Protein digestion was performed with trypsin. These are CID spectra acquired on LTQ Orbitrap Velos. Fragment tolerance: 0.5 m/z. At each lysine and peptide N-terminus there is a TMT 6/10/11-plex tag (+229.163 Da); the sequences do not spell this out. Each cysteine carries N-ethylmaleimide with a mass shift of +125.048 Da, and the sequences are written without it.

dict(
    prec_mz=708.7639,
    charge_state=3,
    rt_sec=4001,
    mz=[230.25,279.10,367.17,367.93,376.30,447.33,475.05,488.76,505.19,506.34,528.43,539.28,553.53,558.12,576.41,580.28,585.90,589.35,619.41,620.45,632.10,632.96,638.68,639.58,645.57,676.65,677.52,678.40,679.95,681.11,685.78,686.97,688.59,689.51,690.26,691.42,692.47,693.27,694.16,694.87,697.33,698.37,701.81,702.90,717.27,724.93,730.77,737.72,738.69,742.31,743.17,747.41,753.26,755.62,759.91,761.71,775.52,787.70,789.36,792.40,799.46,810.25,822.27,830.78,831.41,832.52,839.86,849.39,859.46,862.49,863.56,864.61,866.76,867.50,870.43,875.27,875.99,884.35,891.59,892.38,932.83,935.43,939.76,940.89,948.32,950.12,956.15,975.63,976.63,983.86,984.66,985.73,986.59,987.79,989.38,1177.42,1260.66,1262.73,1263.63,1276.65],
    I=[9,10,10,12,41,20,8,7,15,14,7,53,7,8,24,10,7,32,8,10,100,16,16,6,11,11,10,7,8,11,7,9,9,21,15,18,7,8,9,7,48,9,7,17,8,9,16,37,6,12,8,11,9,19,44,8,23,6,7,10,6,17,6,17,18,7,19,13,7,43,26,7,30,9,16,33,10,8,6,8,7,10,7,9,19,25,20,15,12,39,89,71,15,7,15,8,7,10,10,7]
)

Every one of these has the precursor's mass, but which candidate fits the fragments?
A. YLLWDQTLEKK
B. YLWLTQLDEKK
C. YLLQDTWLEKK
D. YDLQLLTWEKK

Result: C, YLLQDTWLEKK. Matched b and y ion counts: 13 for A, 10 for B, 15 for C and 9 for D.

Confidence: secure, 99%
Marked peaks: y1+ (376.30), b3+ (619.41), y6++ or b8++ (632.10), y7++ (689.51), prec-H2O+++ (702.90), b4+ (747.41), y9++ (810.25), y3+ or b5+ (862.49), y10++ (866.76), b10++ (875.27), y4+ (975.63), b8+ or y6+ (1262.73)